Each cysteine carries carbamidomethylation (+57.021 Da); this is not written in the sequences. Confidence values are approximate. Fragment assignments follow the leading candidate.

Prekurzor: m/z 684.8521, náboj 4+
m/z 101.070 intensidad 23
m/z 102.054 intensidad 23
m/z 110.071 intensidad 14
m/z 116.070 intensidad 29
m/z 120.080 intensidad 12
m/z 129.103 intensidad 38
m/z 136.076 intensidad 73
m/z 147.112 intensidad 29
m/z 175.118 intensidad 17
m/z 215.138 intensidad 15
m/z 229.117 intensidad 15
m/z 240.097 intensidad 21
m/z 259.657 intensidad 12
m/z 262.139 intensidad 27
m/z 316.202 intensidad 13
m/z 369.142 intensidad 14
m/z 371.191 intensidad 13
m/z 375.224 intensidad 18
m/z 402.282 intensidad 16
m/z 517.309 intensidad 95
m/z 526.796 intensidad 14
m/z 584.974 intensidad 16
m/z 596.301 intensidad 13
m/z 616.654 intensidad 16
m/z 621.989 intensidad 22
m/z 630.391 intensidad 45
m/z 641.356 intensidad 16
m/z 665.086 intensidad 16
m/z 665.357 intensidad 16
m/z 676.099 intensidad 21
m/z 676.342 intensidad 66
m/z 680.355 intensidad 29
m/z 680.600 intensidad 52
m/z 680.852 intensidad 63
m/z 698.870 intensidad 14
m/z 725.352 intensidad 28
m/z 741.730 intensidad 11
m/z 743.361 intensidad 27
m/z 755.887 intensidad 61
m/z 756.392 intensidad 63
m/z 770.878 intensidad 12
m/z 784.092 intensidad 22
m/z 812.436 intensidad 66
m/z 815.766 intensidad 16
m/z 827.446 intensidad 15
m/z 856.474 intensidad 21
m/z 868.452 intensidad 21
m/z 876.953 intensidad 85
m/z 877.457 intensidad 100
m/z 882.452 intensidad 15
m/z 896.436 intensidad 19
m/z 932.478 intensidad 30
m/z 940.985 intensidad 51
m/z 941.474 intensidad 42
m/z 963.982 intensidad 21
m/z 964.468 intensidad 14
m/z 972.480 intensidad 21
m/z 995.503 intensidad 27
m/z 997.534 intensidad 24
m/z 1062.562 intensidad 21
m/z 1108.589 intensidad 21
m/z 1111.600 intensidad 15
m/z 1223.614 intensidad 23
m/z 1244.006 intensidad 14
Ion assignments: y1 +R (175.118) | y3 +KV (402.282) | y4 +D (517.309) | y5 +I (630.391) | y10²⁺ (641.356) | y11²⁺ +D (698.870) | y12²⁺ +N (755.887) | y13²⁺ +L (812.436) | y14²⁺ +E (876.953) | y14³⁺ (584.974) | y15²⁺ +Q (940.985) | y16²⁺ +L (997.534) | y16³⁺ (665.357) | y18²⁺ +VE (1111.600) | y19³⁺ +K (784.092) | b6 (743.361) | b16²⁺ (972.480) | y9-NH3 (1108.589) | y14-NH3²⁺ (868.452) | y15-NH3²⁺ (932.478) | b2-H2O (240.097) | b3-H2O (369.142) | b5-H2O (596.301) | b6-H2O (725.352) | b16-NH3²⁺ (963.982) | b20-NH3²⁺ (1223.614) | a1 (116.070) | precursor-H2O⁴⁺ (680.355) | precursor-NH3⁴⁺ (680.600) | int. VE (229.117) | int. ELQ (371.191) | immonium Q (101.070) | immonium E (102.054) | immonium F (120.080) | immonium Y (136.076) | precursor-NH3⁴⁺ iso1 (680.852) | y12²⁺ iso1 (756.392) | y14²⁺ iso1 (877.457)
Top hit: [+42.0106]-TNEKVELQELNDRFANYIDKVR (99%)
Modified residues: acetylation on the N-terminus
Calculated monoisotopic mass: 2735.3879 Da
Precursor error: -3.1 ppm
Backbone bonds with an ion: 14 of 21
Protein: Vimentin (VIM, P08670)
Position in protein: 101-122
Organism: Homo sapiens
Measured neutral mass: 2735.379 Da
Residues whose order the peaks leave open: T1-E3, V5-E6, R13-N16, K20-V21

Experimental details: The sample is from Homo sapiens. Digested with trypsin. Peptides were fragmented with HCD.